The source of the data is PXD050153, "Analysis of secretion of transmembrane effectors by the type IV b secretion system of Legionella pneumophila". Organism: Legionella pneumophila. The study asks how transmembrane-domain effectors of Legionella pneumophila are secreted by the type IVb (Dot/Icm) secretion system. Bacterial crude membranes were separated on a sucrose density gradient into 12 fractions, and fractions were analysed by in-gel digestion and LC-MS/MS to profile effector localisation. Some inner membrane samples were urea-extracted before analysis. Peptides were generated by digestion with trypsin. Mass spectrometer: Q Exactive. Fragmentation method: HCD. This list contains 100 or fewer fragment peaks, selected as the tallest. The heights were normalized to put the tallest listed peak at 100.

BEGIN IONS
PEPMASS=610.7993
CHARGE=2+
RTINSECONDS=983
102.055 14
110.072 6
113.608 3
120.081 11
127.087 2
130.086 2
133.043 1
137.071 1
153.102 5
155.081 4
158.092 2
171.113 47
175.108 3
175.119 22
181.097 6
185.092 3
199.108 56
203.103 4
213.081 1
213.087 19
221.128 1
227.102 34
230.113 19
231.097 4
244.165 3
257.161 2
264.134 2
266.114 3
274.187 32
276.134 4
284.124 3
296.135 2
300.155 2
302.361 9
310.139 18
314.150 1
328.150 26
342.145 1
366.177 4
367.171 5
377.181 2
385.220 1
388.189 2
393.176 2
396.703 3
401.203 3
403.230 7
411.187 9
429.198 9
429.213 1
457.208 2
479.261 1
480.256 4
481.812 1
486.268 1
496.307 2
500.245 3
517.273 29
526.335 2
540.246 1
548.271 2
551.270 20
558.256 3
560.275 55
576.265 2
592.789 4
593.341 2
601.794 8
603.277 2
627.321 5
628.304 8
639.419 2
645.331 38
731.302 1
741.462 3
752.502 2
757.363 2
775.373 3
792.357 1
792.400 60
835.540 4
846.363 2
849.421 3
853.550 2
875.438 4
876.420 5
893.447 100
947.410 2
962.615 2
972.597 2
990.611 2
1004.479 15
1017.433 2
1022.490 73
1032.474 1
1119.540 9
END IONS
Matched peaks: y1 +R at 175.119 | y2 +V at 274.187 | y3 +E at 403.230 | y4 +N at 517.273 | y5 +Q at 645.331 | y6 +F at 792.400 | y6^2 at 396.703 | y7 +T at 893.447 | y8 +E at 1022.490 | y9 +P at 1119.540 | y9^2 at 560.275 | b2 +TP at 199.108 | b3 +E at 328.150 | b4 +T at 429.198 | b5 +F at 576.265 | b8 +QNE at 947.410 | y1-17 at 158.092 | y2-17 at 257.161 | y3-18 at 385.220 | y4-17 at 500.245 | y5-18 at 627.321 | y5-17 at 628.304 | y6-17 at 775.373 | y6-17^2 at 388.189 | y7-18 at 875.438 | y7-17 at 876.420 | y8-18 at 1004.479 | y9-18^2 at 551.270 | b2-18 at 181.097 | b3-18 at 310.139 | b4-18 at 411.187 | b5-18 at 558.256 | a2 at 171.113 | a3 at 300.155 | a4 at 401.203 | a5 at 548.271 | precursor-18^2 at 601.794 | internal ET-28 at 203.103 | internal ET-18 at 213.087 | internal PE at 227.102 | internal ET at 231.097 | internal FQ at 276.134 | internal TFQ at 377.181 | internal PETFQ at 603.277 | imm. E at 102.055 | imm. F at 120.081
Best match: TPETFQNEVR
Estimated confidence: 99%
Modified residues: none | Monoisotopic mass: 1219.5833 Da | Matched intensity: 85% | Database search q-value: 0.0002 | Measured neutral mass: 1219.584 Da